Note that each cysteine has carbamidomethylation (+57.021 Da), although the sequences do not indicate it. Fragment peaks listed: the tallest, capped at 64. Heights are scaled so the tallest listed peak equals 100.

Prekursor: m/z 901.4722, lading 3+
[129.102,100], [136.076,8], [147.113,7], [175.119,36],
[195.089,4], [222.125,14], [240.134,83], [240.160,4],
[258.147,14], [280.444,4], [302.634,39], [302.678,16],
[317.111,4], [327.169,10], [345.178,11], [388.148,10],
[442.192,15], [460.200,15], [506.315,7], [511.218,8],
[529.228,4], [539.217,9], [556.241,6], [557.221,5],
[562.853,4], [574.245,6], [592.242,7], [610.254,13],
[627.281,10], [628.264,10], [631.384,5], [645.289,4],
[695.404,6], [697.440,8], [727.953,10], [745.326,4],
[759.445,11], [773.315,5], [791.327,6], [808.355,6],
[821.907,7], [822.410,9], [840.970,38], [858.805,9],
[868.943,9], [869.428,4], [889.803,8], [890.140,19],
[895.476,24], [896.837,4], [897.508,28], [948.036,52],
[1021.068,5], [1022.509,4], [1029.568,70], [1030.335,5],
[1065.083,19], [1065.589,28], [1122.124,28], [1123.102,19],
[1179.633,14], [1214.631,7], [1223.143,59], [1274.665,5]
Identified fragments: 175.119 -> y1 +R | 697.440 -> y6 | 506.315 -> y9^2 +ASR | 562.853 -> y10^2 +L | 631.384 -> y11^2 +H | 695.404 -> y12^2 +Q | 759.445 -> y13^2 +Q | 840.970 -> y14^2 +Y | 897.508 -> y15^2 +I | 948.036 -> y16^2 +T | 1029.568 -> y17^2 +Y | 1065.083 -> y18^2 +A | 1122.124 -> y19^2 +N | 1179.633 -> y20^2 +D | 1223.143 -> y21^2 +S | 258.147 -> b2 +EK | 345.178 -> b3 +S | 460.200 -> b4 +D | 574.245 -> b5 +N | 645.289 -> b6 +A | 808.355 -> b7 +Y | 1021.068 -> y17-17^2 | 1214.631 -> y21-17^2 | 240.134 -> b2-18 | 327.169 -> b3-18 | 442.192 -> b4-18 | 556.241 -> b5-18 | 557.221 -> b5-17 | 627.281 -> b6-18 | 628.264 -> b6-17 | 791.327 -> b7-17 | 895.476 -> precursor-18^3 | 317.111 -> int(SDN) | 388.148 -> int(SDNA) | 136.076 -> imm Y | 1065.589 -> y18^2 M+1
Putative peptide: EKSDNAYTIYQQHLASRPVNVLR (confidence 99%)
Modified residues: none
Calculated monoisotopic mass: 2701.3936 Da
Error: +0.4 ppm
Explained intensity: 66%
Bond coverage: 15 of 22
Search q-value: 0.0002
Protein's organism: Brachypodium distachyon
Precursor neutral mass: 2701.395 Da
Stretches of unproven order: E1-K2, A15-R17, P18-L22

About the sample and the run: The sample derives from Brachypodium distachyon. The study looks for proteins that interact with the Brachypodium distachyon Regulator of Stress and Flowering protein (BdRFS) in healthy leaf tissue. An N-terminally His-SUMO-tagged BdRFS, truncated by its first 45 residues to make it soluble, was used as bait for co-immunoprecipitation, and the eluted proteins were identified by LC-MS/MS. Sample details: material: leaf; health: healthy; extract: co-immunoprecipitation eluate, in-gel trypsin digest. Digestion enzyme: trypsin. The mass spectrometer used was Q Exactive HF, with HCD as the fragmentation method.